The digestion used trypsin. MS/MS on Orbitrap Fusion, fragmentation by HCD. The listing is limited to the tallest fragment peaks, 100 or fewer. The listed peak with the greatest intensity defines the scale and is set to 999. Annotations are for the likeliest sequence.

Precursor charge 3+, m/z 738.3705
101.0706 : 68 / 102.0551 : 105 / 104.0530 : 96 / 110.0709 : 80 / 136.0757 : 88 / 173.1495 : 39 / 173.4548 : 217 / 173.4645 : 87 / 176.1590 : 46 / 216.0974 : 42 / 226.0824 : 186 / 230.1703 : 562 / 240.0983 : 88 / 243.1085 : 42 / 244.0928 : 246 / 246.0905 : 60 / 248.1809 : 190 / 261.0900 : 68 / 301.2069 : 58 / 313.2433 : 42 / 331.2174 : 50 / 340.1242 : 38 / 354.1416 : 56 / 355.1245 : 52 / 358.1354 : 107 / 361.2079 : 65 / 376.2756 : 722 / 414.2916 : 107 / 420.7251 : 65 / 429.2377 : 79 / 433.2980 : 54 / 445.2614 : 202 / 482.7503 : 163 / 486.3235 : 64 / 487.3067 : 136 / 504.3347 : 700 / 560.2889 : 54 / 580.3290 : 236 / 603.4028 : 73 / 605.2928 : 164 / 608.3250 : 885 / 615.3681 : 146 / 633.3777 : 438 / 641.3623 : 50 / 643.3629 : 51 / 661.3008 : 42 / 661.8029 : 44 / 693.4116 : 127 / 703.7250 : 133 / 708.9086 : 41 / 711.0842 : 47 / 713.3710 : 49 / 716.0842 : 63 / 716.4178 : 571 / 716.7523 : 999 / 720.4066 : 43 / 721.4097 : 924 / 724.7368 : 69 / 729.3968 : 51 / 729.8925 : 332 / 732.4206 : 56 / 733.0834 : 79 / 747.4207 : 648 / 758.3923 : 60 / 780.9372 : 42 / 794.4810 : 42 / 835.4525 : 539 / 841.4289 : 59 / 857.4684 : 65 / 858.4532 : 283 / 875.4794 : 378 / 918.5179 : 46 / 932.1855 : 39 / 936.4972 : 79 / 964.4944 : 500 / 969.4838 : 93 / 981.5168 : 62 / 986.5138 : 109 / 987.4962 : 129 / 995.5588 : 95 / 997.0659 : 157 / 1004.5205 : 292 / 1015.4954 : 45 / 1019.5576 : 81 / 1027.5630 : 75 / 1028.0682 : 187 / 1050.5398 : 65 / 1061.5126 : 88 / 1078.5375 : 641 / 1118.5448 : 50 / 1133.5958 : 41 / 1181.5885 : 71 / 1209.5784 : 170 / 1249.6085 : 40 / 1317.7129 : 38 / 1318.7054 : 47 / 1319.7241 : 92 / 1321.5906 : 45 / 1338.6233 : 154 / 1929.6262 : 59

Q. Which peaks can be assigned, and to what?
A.
101.0706  immonium Q
102.0551  immonium E
104.0530  immonium M
136.0757  immonium Y
216.0974  int(NE-CO)
226.0824  int(NE-H2O)
230.1703  tag ion
243.1085  int(QN)
244.0928  int(NE)
246.0905  int(NM)
261.0900  int(ME)
331.2174  b1
340.1242  int(NEN-H2O)
358.1354  int(NEN)
376.2756  y1
429.2377  y5-H2O^2+
445.2614  b2
486.3235  y2-H2O
487.3067  y2-NH3
504.3347  y2
580.3290  a3
608.3250  b3
615.3681  y3-H2O
633.3777  y3
693.4116  a4
721.4097  b4
747.4207  y4
835.4525  b5
857.4684  y5-H2O
858.4532  y5-NH3
875.4794  y5
936.4972  a6
964.4944  b6
986.5138  y6-H2O
987.4962  y6-NH3
1004.5205  y6
1050.5398  a7
1061.5126  b7-NH3
1078.5375  b7
1118.5448  y7-NH3
1181.5885  a8
1209.5784  b8
1249.6085  y8
1321.5906  b9-NH3
1338.6233  b9

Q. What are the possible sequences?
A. [TMT6plex]-TNYINENMEQNEQK[TMT6plex] (prob. 0.99)

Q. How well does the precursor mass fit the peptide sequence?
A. That is an error of +2.7 ppm, since the calculated m/z is 738.3685.

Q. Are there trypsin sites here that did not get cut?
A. It has none.

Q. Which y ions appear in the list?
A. y1, y2, y3, y4, y5, y6 and y8.

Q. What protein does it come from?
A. Leucine-rich repeat-containing protein 37B (LRRC37B, Q96QE4), residues 873 to 886.